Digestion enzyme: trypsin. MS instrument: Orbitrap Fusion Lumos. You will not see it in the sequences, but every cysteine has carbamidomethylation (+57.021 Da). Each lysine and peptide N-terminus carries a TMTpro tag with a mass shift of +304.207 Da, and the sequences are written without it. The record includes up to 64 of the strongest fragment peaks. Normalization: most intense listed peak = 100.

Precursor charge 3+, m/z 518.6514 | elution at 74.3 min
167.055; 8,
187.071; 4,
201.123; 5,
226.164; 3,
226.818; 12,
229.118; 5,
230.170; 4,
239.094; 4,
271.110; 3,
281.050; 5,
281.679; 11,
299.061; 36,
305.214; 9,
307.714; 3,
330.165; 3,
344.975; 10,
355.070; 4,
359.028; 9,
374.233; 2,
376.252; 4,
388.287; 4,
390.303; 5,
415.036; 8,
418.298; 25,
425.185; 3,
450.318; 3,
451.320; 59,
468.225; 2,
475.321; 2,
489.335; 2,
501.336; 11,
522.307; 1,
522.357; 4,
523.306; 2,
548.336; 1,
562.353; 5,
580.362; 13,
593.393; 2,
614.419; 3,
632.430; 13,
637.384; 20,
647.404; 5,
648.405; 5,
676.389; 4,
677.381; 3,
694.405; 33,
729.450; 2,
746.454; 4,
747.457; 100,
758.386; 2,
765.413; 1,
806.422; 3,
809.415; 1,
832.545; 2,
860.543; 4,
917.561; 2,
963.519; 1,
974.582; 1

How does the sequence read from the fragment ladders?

The 3+ precursor at m/z 518.6514 corresponds to a neutral mass of 1552.932 Da.

y series, read from the C-terminus, starting from water plus a proton (19.018):
y1 451.320: +432.302 = K(+304.21)
y2 580.362: +129.042 = E
y3 637.384: +57.022 = G
y4 694.405: +57.021 = G
Subtracting the last y ion from MH+: 859.53 = a stretch of undetermined residues

b-ion series, N-terminus onward, starting at 1.007 (a proton):
b1 418.298: +417.291 = L/I with the terminal +304.21
b3 632.430: +214.132 = possibly L/I + T (order not shown)
b4 747.457: +115.027 = D
b5 860.543: +113.086 = L/I
b6 917.561: +57.018 = G
b7 974.582: +57.021 = G
MH+ less water exceeds the last b ion by 561.35, corresponding to possibly E + K(+304.21) (order not shown)

Putting the steps together: L{214.132}DLGGEK. This is not a full sequence. L = Leu or Ile.

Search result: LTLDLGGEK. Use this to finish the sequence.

214.132 = TL (calculated 214.132)
The peptide's calculated mass is 1552.932 Da.

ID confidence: 99%
Annotated peaks: 451.320 y(1); 226.164 y(1)(2+); 580.362 y(2); 637.384 y(3); 694.405 y(4); 418.298 b(1); 632.430 b(3); 747.457 b(4); 860.543 b(5); 917.561 b(6); 974.582 b(7); 562.353 y(2)-H2O; 281.679 y(2)-H2O(2+); 676.389 y(4)-H2O; 677.381 y(4)-NH3; 501.336 b(2)-H2O; 614.419 b(3)-H2O; 729.450 b(4)-H2O; 390.303 a(1); 832.545 a(5); 187.071 int(GE); 201.123 int(LD-CO); 229.118 int(LD); 330.165 int(TLD); 305.214 intact tag